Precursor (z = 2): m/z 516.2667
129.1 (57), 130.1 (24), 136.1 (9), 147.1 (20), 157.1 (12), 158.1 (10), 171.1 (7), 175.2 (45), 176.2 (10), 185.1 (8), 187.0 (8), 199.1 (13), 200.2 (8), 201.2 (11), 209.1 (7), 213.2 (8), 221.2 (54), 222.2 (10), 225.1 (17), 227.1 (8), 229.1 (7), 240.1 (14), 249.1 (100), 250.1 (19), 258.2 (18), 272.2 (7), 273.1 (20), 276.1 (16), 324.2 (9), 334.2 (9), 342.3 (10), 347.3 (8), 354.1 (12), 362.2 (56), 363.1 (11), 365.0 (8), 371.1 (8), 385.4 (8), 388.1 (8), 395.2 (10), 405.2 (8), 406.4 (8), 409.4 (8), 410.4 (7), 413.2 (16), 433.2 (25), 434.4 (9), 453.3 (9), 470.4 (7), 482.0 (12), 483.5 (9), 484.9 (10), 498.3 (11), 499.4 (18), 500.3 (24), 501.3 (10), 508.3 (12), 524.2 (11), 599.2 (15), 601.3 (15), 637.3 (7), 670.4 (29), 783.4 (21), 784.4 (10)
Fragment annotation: y1 147.1, y2 276.1, y3 413.2, y4 500.3, y5 599.2, y6 670.4, y7 783.4, b2 249.1, b3 362.2, b4 433.2, y1-H2O 129.1, y2-H2O 258.2, y3-H2O 395.2, b6-H2O 601.3, a2 221.2, a3 334.2, a4 405.2, b3 iso1 363.1, b4 iso1 434.4, y4 iso1 501.3, y7 iso1 784.4
What it could be:
  [Ammonia-loss]-QHLAVSHEK - 0.99
Modified residues: ammonia loss on the N-terminus
Chemical formula: C45H70N14O14
Error: -0.7 ppm
Bonds covered: 7 of 8
Protein: E3 ubiquitin-protein ligase UBR4 (Ubr4, A2AN08)
Measured neutral mass: 1030.519 Da
Residues whose order the peaks leave open: Q1-H2

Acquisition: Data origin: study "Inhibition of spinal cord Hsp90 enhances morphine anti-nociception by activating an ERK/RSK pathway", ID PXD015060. Species sampled: Mus musculus. Sample details: material: spinal cord lysate; extract: SDS-PAGE gel slice, in-gel trypsin digest. The instrument used was Orbitrap Fusion Lumos. Expect fragment mass errors of up to 0.5 m/z.